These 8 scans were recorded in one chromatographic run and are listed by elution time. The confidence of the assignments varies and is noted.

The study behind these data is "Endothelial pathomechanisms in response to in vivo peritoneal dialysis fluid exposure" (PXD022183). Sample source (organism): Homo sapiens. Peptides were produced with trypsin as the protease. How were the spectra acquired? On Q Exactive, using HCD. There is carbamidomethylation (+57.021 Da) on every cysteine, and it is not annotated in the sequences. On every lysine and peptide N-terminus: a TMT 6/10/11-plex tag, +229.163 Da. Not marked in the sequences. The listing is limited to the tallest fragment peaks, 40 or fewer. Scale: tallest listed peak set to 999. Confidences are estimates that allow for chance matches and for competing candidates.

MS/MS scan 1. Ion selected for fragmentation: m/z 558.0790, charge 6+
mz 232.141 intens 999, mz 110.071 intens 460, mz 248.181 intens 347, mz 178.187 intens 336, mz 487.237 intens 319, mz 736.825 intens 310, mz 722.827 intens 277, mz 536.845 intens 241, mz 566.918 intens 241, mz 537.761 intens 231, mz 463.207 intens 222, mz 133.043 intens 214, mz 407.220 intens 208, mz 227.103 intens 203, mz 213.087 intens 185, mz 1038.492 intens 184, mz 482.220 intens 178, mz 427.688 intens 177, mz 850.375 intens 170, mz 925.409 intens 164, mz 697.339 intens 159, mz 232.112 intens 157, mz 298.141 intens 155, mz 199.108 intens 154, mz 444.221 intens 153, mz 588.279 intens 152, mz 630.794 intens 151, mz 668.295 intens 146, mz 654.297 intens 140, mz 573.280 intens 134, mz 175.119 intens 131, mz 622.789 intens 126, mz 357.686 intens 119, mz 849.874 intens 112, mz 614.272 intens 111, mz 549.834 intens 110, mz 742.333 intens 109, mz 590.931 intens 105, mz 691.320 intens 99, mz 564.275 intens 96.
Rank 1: CEHSQ[-17.0265]ALHCHPEACGPDATCVNRPDGR, probability 70%
Peak labels:
m/z 175.12: y1
m/z 232.14: y2
m/z 444.22: y4
m/z 357.69: y6²⁺
m/z 407.22: y7²⁺
m/z 487.24: y8²⁺
m/z 537.76: y9²⁺
m/z 573.28: y10²⁺
m/z 630.79: y11²⁺
m/z 427.69: b5²⁺
m/z 925.41: b6
m/z 463.21: b6²⁺
m/z 1038.49: b7
m/z 588.28: b8²⁺
m/z 668.30: b9²⁺
m/z 736.83: b10²⁺
m/z 849.87: b12²⁺
m/z 566.92: b12³⁺
m/z 697.34: y6-NH3
m/z 564.28: y10-H2O²⁺
m/z 199.11: int. PE-CO
m/z 213.09: int. PD
m/z 227.10: int. PE
m/z 298.14: int. PEA
m/z 482.22: int. ALHC
m/z 110.07: immonium H
m/z 133.04: immonium C(cam)
m/z 850.38: b12²⁺ isotope

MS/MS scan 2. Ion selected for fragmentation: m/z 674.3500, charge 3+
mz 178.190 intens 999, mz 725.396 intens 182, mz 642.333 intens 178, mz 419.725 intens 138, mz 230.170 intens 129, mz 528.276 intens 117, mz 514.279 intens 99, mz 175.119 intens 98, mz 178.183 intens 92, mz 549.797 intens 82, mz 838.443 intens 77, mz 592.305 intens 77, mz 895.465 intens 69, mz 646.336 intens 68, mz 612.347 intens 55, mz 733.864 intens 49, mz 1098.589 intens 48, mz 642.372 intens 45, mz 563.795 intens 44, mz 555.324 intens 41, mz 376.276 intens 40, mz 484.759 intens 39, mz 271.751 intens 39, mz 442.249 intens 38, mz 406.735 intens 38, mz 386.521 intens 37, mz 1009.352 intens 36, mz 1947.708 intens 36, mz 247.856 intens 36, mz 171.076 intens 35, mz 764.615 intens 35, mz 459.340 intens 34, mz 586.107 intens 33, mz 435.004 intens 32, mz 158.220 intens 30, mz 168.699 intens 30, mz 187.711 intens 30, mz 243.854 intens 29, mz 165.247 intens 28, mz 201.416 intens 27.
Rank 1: RGPNGEAGSAGP[+15.9949]P[+15.9949]GPP[+15.9949]GLR, probability 35%
Peak labels:
m/z 175.12: y1
m/z 555.32: y5
m/z 612.35: y6
m/z 725.40: y7
m/z 838.44: y8
m/z 419.73: y8²⁺
m/z 895.47: y9
m/z 484.76: b8²⁺
m/z 528.28: b9²⁺
m/z 563.80: b10²⁺
m/z 592.31: b11²⁺
m/z 733.86: b14²⁺
m/z 230.17: cleaved tag

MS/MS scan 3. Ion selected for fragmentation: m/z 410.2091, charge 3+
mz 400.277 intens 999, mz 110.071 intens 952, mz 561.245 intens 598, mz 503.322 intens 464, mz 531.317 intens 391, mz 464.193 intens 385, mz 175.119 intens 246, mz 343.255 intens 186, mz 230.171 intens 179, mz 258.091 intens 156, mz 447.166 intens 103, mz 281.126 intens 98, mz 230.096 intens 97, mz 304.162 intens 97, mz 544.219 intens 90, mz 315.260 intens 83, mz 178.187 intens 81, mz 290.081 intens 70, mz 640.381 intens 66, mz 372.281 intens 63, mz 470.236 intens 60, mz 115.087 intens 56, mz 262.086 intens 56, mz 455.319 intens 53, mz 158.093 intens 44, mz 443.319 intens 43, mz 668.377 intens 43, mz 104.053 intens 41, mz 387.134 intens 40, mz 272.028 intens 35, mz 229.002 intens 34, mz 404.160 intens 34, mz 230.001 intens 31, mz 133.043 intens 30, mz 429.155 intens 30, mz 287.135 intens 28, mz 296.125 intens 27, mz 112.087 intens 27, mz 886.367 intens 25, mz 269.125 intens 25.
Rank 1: LGMHPCER, probability 99%
Share of listed intensity explained: 92%
Peak labels:
m/z 175.12: y1
m/z 304.16: y2
m/z 464.19: y3
m/z 561.25: y4
m/z 281.13: y4²⁺
m/z 886.37: y7
m/z 296.13: y7³⁺
m/z 343.26: b1
m/z 400.28: b2
m/z 531.32: b3
m/z 668.38: b4
m/z 158.09: y1-NH3
m/z 287.14: y2-NH3
m/z 447.17: y3-NH3
m/z 544.22: y4-NH3
m/z 315.26: a1
m/z 372.28: a2
m/z 503.32: a3
m/z 640.38: a4
m/z 230.10: int. PC-CO
m/z 258.09: int. PC
m/z 262.09: int. CE-CO
m/z 290.08: int. CE
m/z 387.13: int. PCE
m/z 104.05: immonium M
m/z 110.07: immonium H
m/z 112.09: immonium R-NH3
m/z 133.04: immonium C(cam)
m/z 230.17: cleaved tag

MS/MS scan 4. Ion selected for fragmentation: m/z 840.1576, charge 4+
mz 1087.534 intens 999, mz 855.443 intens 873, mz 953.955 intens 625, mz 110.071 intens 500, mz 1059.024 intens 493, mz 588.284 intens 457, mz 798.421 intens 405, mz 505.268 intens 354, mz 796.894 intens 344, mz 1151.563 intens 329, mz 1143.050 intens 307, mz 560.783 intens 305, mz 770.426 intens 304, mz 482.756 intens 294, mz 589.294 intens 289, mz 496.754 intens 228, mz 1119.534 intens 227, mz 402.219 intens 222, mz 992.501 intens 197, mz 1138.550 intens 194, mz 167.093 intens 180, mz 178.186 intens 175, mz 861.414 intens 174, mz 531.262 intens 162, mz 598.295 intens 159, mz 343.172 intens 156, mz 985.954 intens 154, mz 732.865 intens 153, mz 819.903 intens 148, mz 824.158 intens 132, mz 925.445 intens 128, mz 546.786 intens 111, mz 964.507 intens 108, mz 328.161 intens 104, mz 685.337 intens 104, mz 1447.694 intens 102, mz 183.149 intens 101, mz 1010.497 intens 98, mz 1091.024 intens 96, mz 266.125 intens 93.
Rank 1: not identified

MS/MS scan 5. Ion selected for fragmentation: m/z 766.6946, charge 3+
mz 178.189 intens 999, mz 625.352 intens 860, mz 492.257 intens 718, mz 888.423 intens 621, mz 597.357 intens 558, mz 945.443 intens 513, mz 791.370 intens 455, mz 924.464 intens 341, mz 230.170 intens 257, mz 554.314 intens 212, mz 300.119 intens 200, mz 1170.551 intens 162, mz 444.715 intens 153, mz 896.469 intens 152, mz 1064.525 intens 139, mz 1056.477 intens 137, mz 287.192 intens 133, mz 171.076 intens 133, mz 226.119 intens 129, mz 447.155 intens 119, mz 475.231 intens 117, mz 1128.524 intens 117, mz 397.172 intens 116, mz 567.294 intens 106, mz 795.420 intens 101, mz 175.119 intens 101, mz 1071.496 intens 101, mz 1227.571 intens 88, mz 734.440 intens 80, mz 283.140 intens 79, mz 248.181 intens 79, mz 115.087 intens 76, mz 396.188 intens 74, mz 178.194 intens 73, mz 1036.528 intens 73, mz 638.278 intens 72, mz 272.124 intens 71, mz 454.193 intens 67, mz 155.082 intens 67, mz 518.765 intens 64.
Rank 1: GPP[+15.9949]GAP[+15.9949]GEM[+15.9949]GPQGPP[+15.9949]GEP[+15.9949]GFR, probability 70%
Peak labels:
m/z 175.12: y1
m/z 492.26: y4
m/z 791.37: y7
m/z 396.19: y7²⁺
m/z 888.42: y8
m/z 444.72: y8²⁺
m/z 945.44: y9
m/z 1170.55: y11
m/z 1227.57: y12
m/z 287.19: b1
m/z 554.31: b4
m/z 625.35: b5
m/z 795.42: b7
m/z 924.46: b8
m/z 1071.50: b9
m/z 1128.52: b10
m/z 475.23: y4-NH3
m/z 1056.48: y10-NH3
m/z 1064.53: b10-CH4SO
m/z 597.36: a5
m/z 896.47: a8
m/z 155.08: int. GP
m/z 171.08: int. P[+15.9949]G
m/z 226.12: int. PQ
m/z 283.14: int. GPQ
m/z 300.12: int. P[+15.9949]GE
m/z 397.17: int. PP[+15.9949]GE
m/z 447.16: int. P[+15.9949]GEM[+15.9949]
m/z 230.17: cleaved tag

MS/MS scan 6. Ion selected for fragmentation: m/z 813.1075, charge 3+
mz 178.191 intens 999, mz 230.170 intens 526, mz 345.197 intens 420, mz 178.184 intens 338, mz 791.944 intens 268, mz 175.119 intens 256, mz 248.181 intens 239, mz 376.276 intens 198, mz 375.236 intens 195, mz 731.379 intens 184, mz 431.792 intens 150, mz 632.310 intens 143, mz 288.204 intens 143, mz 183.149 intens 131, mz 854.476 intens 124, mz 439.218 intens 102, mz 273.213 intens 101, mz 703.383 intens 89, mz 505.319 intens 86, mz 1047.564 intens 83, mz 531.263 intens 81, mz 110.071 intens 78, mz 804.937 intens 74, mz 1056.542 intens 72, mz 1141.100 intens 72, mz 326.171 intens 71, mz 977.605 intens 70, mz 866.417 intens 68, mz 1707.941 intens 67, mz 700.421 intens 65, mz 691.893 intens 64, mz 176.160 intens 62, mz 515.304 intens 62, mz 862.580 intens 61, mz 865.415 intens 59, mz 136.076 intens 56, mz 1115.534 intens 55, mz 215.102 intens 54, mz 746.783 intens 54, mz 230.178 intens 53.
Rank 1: N[+0.9840]GETVPIDEQFDKEK, probability 90%
Share of listed intensity explained: 35%
Peak labels:
m/z 376.28: y1
m/z 505.32: y2
m/z 862.58: y3
m/z 431.79: y3²⁺
m/z 977.61: y4
m/z 345.20: b1
m/z 531.26: b3
m/z 632.31: b4
m/z 731.38: b5
m/z 1056.54: b8
m/z 703.38: a5
m/z 326.17: int. PID
m/z 230.17: cleaved tag

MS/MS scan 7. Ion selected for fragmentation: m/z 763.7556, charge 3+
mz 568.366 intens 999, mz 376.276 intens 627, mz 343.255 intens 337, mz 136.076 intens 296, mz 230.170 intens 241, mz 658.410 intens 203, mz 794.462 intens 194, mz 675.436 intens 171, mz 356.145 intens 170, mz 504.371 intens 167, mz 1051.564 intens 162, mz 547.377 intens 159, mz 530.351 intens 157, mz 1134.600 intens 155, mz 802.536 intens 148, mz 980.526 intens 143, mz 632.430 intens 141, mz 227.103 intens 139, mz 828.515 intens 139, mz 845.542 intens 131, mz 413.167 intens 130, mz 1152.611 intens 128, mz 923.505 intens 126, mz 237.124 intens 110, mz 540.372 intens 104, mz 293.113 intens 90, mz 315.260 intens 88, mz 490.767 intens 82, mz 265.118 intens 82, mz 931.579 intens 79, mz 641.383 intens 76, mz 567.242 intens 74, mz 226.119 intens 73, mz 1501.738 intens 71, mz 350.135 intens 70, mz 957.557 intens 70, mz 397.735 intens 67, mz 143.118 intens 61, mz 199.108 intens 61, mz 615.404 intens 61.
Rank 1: LAGPPAVATSAAAAAAASYSALR isolated at M+2, probability 25%
Peak labels:
m/z 980.53: y10
m/z 490.77: y10²⁺
m/z 1051.56: y11
m/z 343.26: b1
m/z 568.37: b4
m/z 315.26: a1
m/z 226.12: int. AGP
m/z 136.08: immonium Y
m/z 230.17: cleaved tag

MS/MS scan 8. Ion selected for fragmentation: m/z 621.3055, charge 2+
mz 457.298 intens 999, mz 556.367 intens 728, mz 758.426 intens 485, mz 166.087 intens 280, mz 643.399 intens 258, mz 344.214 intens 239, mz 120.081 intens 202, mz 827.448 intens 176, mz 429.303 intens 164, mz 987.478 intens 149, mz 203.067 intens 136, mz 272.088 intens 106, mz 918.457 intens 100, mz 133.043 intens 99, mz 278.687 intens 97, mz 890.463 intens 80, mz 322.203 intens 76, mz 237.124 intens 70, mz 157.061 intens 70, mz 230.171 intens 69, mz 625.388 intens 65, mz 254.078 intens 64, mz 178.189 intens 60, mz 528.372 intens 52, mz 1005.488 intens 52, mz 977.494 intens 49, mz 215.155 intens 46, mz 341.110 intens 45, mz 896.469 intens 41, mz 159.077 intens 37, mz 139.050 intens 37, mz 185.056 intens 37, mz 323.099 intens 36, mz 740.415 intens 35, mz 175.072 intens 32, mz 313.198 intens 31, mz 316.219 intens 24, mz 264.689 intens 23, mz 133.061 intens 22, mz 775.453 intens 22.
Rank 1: NIVSDCSAF, probability 99%
Share of listed intensity explained: 82%
Peak labels:
m/z 166.09: y1
m/z 237.12: y2
m/z 344.21: b1
m/z 457.30: b2
m/z 556.37: b3
m/z 643.40: b4
m/z 758.43: b5
m/z 918.46: b6
m/z 1005.49: b7
m/z 625.39: b4-H2O
m/z 740.42: b5-H2O
m/z 987.48: b7-H2O
m/z 316.22: a1
m/z 429.30: a2
m/z 528.37: a3
m/z 890.46: a6
m/z 977.49: a7
m/z 159.08: int. SA
m/z 175.07: int. SD-CO
m/z 185.06: int. SD-H2O
m/z 203.07: int. SD
m/z 120.08: immonium F
m/z 133.04: immonium C(cam)
m/z 230.17: cleaved tag